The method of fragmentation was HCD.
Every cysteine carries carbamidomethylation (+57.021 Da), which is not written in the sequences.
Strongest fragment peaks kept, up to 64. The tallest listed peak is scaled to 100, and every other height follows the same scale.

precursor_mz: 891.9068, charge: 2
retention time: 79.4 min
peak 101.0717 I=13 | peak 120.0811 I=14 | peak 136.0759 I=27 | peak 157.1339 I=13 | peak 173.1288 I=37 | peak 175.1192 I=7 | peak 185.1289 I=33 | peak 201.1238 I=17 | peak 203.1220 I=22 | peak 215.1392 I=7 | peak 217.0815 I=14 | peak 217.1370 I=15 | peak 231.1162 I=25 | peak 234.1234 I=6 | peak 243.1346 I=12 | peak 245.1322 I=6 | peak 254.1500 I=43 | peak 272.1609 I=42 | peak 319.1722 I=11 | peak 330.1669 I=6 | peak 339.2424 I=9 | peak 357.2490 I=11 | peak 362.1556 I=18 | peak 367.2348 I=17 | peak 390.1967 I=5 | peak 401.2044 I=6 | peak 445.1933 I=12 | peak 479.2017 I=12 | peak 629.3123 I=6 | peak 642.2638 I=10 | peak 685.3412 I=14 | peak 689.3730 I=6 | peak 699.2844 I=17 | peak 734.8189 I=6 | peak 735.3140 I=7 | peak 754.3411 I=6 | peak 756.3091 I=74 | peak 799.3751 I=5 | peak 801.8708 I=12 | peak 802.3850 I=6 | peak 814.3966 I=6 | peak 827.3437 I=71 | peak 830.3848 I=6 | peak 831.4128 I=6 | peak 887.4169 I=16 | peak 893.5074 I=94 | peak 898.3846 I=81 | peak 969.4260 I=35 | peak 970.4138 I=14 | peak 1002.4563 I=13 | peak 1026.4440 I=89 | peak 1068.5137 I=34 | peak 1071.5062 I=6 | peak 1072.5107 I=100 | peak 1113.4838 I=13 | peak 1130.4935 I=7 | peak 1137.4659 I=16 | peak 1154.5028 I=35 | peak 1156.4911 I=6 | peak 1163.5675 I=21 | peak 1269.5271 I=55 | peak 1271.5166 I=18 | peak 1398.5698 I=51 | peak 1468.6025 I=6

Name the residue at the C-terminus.
The residue is arginine (R).

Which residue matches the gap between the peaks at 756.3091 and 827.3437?
Difference 71.0346, in line with alanine (A) (residue mass 71.0371).

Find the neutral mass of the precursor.
1781.799 Da. Working: subtract the proton mass 1.00728 from the m/z, then multiply by 2.

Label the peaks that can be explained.
m/z 175.1192: y1+
m/z 319.1722: y3+
m/z 479.2017: y4+
m/z 642.2638: y5+
m/z 699.2844: y6+
m/z 756.3091: y7+
m/z 827.3437: y8+
m/z 898.3846: y9+
m/z 969.4260: y10+
m/z 1026.4440: y11+
m/z 1154.5028: y12+
m/z 1269.5271: y13+
m/z 1398.5698: y14+
m/z 185.1289: b2+
m/z 272.1609: b3+
m/z 629.3123: b6+
m/z 814.3966: b8+
m/z 1137.4659: y12-NH3+
m/z 254.1500: b3-H2O+
m/z 367.2348: b4-H2O+
m/z 157.1339: a2+
m/z 173.1288: internal-SI-CO
m/z 201.1238: internal-SI
m/z 215.1392: internal-IE-CO
m/z 243.1346: internal-IE
m/z 330.1669: internal-SIE
m/z 401.2044: internal-ASIE
m/z 445.1933: internal-SIED
m/z 101.0717: imm(Q)
m/z 136.0759: imm(Y)

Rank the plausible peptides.
LASIEDQGAAAGGYCGSR [99%]